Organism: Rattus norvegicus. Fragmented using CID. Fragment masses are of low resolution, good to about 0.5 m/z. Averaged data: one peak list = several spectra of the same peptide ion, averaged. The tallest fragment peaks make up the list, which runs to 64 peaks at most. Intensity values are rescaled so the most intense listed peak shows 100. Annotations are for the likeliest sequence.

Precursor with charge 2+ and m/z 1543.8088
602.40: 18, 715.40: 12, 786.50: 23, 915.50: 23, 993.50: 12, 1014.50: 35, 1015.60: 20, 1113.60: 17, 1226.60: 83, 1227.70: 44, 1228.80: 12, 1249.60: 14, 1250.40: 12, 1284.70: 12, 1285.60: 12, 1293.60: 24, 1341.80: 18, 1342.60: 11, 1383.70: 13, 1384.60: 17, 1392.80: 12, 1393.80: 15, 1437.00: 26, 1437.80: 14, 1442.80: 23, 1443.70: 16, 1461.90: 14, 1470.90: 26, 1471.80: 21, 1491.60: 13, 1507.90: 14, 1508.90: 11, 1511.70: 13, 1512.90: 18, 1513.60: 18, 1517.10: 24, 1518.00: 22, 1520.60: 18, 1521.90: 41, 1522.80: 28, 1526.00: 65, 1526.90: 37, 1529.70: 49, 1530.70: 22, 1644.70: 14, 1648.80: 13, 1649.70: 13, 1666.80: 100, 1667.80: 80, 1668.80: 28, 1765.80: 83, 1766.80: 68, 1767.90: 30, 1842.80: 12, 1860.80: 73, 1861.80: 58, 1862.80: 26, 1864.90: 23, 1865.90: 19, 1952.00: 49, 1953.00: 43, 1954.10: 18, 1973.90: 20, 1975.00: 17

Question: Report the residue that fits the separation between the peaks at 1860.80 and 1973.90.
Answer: It works out to 113.10, which fits leucine or isoleucine (L/I) (residue mass 113.08).

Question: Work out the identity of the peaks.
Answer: y5 at 602.40, y6 at 715.40, y7 at 786.50, y8 at 915.50, y9 at 1014.50, y10 at 1113.60, y11 at 1226.60, y12 at 1341.80, y13 at 1442.80, y14 at 1529.70, y15 at 1666.80, y16 at 1765.80, y17 at 1864.90, y18 at 1952.00, y24++ at 1249.60, y28++ at 1437.00, b10 at 993.50, b17 at 1644.70, b19 at 1860.80, b20 at 1973.90, b29++ at 1470.90, y14-H2O at 1511.70, y15-H2O at 1648.80, b19-H2O at 1842.80, a14 at 1293.60, y9 iso1 at 1015.60, y11 iso1 at 1227.70, y13 iso1 at 1443.70, y14 iso1 at 1530.70, y15-H2O iso1 at 1649.70, y15 iso1 at 1667.80, y16 iso1 at 1766.80, b19 iso1 at 1861.80, y17 iso1 at 1865.90, y18 iso1 at 1953.00, b20 iso1 at 1975.00

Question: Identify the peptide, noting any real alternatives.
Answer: TLSSLSTSTDAASVVHSTDLVVEAIVENLK (confidence 99%)

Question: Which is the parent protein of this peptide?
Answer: Hydroxyacyl-coenzyme A dehydrogenase, mitochondrial (Hadh, Q9WVK7), residues 96 to 125.